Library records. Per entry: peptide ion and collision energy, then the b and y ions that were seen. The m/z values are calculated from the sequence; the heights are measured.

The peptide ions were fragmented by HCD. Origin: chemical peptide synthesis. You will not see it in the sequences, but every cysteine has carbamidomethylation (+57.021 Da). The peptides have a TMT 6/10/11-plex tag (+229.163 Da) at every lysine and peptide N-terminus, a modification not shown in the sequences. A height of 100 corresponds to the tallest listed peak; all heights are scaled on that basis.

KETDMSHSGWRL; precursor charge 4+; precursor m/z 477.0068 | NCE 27
132.102/2.0 = y1+
288.203/1.0 = y2+
294.218/3.0 = b1++
309.672/2.0 = y5++
358.739/4.0 = b2++
378.201/22.0 = y6++
421.717/4.0 = y7++
429.897/28.0 = b7+++
458.908/25.0 = b8+++
466.776/98.0 = b4++
474.282/5.0 = y3+
487.237/20.0 = y8++
531.304/33.0 = y4+
532.297/34.0 = b5++
539.941/2.0 = b10+++
575.813/100.0 = b6++
595.275/1.0 = y10++
618.336/74.0 = y5+
644.342/3.0 = b7++
755.395/5.0 = y6+
842.427/2.0 = y7+

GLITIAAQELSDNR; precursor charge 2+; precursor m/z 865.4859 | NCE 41
175.119/24.0 = y1+
287.192/46.0 = b1+
289.162/100.0 = y2+
400.276/61.0 = b2+
404.189/3.0 = y3+
491.221/4.0 = y4+
513.360/34.0 = b3+
604.305/13.0 = y5+
614.407/46.0 = b4+
727.492/21.0 = b5+
733.348/3.0 = y6+
798.529/22.0 = b6+
861.406/2.0 = y7+
869.566/10.0 = b7+
932.443/5.0 = y8+
997.624/4.0 = b8+
1003.480/9.0 = y9+
1116.564/5.0 = y10+
1126.667/3.0 = b9+
1217.612/9.0 = y11+
1330.696/4.0 = y12+
1443.780/1.0 = y13+

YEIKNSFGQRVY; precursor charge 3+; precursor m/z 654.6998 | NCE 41
182.081/53.0 = y1+
281.150/13.0 = y2+
393.234/56.0 = b1+
437.251/9.0 = y3+
496.813/40.0 = b4++
522.276/100.0 = b2+
553.834/34.0 = b5++
565.309/10.0 = y4+
597.350/42.0 = b6++
622.331/22.0 = y5+
635.360/33.0 = b3+
664.370/11.0 = y9++
670.884/15.0 = b7++
699.395/22.0 = b8++
720.912/7.0 = y10++
763.424/40.0 = b9++
769.399/14.0 = y6+
785.433/10.0 = y11++
856.431/18.0 = y7+
970.474/17.0 = y8+

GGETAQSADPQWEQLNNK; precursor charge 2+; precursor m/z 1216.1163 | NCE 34
376.276/14.0 = y1+
473.256/11.0 = b3+
490.319/16.0 = y2+
574.303/16.0 = b4+
604.362/23.0 = y3+
645.341/15.0 = b5+
717.446/11.0 = y4+
773.399/24.0 = b6+
845.504/13.0 = y5+
860.431/5.0 = b7+
931.468/10.0 = b8+
974.547/15.0 = y6+
1046.495/100.0 = b9+
1160.626/6.0 = y7+
1271.607/5.0 = b11+
1385.737/39.0 = y9+

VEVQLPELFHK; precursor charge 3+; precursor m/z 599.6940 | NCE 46
257.171/27.0 = y2++
329.239/22.0 = b1+
330.705/4.0 = y3++
376.276/70.0 = y1+
458.281/100.0 = b2+
513.335/43.0 = y2+
557.350/64.0 = b3+
660.403/18.0 = y3+
685.408/89.0 = b4+
773.487/5.0 = y4+
798.492/25.0 = b5+
902.530/3.0 = y5+
999.582/5.0 = y6+
1024.588/5.0 = b7+

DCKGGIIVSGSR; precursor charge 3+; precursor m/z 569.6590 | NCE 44
175.119/74.0 = y1+
262.151/8.0 = y2+
319.172/14.0 = y3+
345.197/54.0 = b1+
406.204/26.0 = y4+
431.746/8.0 = b3++
460.257/11.0 = b4++
488.768/100.0 = b5++
545.310/82.0 = b6++
601.852/29.0 = b7++
618.357/17.0 = y6+
651.386/4.0 = b8++
681.890/11.0 = y11++
731.441/5.0 = y7+
766.929/8.0 = b11++
788.462/8.0 = y8+
845.484/19.0 = y9+
976.529/3.0 = b5+
1089.613/3.0 = b6+

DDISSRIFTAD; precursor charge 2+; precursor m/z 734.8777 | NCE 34
134.045/4.3 = y1+
205.082/13.0 = y2+
306.130/8.7 = y3+
345.197/43.5 = b1+
452.240/65.2 = b6++
460.224/100.0 = b2+
508.782/8.7 = b7++
573.308/21.7 = b3+
582.317/13.0 = b8++
632.840/26.1 = b9++
660.340/13.0 = b4+
668.359/34.8 = b10++
747.372/4.3 = b5+
896.447/8.7 = y8+
1009.531/26.1 = y9+
1124.558/8.7 = y10+

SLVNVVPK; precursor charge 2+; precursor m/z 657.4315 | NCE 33
317.202/16.0 = b1+
376.276/8.0 = y1+
430.286/22.0 = b2+
473.328/100.0 = y2+
529.355/25.0 = b3+
572.397/20.0 = y3+
643.398/21.0 = b4+
671.465/7.0 = y4+
742.466/31.0 = b5+
785.508/20.0 = y5+
841.534/57.0 = b6+
884.577/9.0 = y6+
997.661/5.0 = y7+

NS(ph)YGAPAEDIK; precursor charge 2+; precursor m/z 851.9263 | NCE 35
344.213/43.0 = b1+
376.276/61.0 = y1+
489.360/100.0 = y2+
511.211/3.0 = b2+
604.387/23.0 = y3+
731.296/9.0 = b4+
733.429/11.0 = y4+
802.333/13.0 = b5+
804.466/7.0 = y5+
901.519/70.0 = y6+
972.556/9.0 = y7+
1029.578/17.0 = y8+
1099.466/3.0 = b8+
1192.641/12.0 = y9+

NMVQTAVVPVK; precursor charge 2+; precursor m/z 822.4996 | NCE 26
344.213/10.0 = b1+
376.276/34.0 = y1+
475.254/17.0 = b2+
475.344/2.0 = y2+
572.397/100.0 = y3+
574.322/28.0 = b3+
671.465/27.0 = y4+
702.381/18.0 = b4+
770.534/11.0 = y5+
803.428/14.0 = b5+
841.571/10.0 = y6+
874.465/24.0 = b6+
942.619/12.0 = y7+
973.534/37.0 = b7+
1070.677/16.0 = y8+
1072.602/63.0 = b8+
1169.745/8.0 = y9+
1268.723/9.0 = b10+
1300.786/4.0 = y10+